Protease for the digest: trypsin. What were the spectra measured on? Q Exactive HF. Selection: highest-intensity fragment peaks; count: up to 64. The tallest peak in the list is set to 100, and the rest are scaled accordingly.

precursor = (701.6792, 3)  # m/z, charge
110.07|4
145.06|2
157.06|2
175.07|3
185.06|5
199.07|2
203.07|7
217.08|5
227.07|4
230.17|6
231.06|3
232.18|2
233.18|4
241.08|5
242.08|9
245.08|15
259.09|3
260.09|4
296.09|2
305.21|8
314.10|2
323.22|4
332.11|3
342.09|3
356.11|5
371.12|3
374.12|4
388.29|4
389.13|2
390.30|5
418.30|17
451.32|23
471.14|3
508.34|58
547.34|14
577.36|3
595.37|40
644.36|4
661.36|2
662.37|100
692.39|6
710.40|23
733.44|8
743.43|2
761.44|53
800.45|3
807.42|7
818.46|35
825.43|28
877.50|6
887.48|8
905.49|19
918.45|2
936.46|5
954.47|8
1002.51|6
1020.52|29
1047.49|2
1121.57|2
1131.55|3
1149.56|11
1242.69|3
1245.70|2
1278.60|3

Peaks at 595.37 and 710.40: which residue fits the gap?
The gap amounts to 115.03; the matching residue is aspartate (D) at residue mass 115.03.

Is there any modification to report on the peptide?
Yes. The peptide carries the following: a TMTpro tag on the N-terminus and a TMTpro tag on K14.

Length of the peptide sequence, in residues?
The peptide has 14 residues.

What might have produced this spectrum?
[+304.2071]-IEDVGSDEEDDSGK[+304.2071]
Chance of being right: 0.99

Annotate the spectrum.
int GS at 145.06 | int SD-CO at 175.07 | int SD-H2O at 185.06 | int SD at 203.07 | int ED-CO at 217.08 | int ED-H2O at 227.07 | int DD at 231.06 | int EE-H2O at 241.08 | int GSD-H2O at 242.08 | int ED at 245.08 | int EE at 259.09 | int GSD at 260.09 | tag ion at 305.21 | int SDE-H2O at 314.10 | int SDE at 332.11 | int DEE-H2O at 356.11 | int DEE at 374.12 | int GSDE at 389.13 | a1 at 390.30 | b1 at 418.30 | y1 at 451.32 | y2 at 508.34 | b2 at 547.34 | y3-H2O at 577.36 | y3 at 595.37 | b3-H2O at 644.36 | b3 at 662.37 | y4-H2O at 692.39 | y4 at 710.40 | a4 at 733.44 | b4-H2O at 743.43 | b4 at 761.44 | b5-H2O at 800.45 | y5-H2O at 807.42 | b5 at 818.46 | y5 at 825.43 | a6 at 877.50 | b6-H2O at 887.48 | b6 at 905.49 | y6-H2O at 936.46 | y6 at 954.47 | b7-H2O at 1002.51 | b7 at 1020.52 | a8 at 1121.57 | b8-H2O at 1131.55 | b8 at 1149.56 | b9 at 1278.60

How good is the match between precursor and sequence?
From the calculated m/z, 701.6789, an error of +0.4 ppm follows.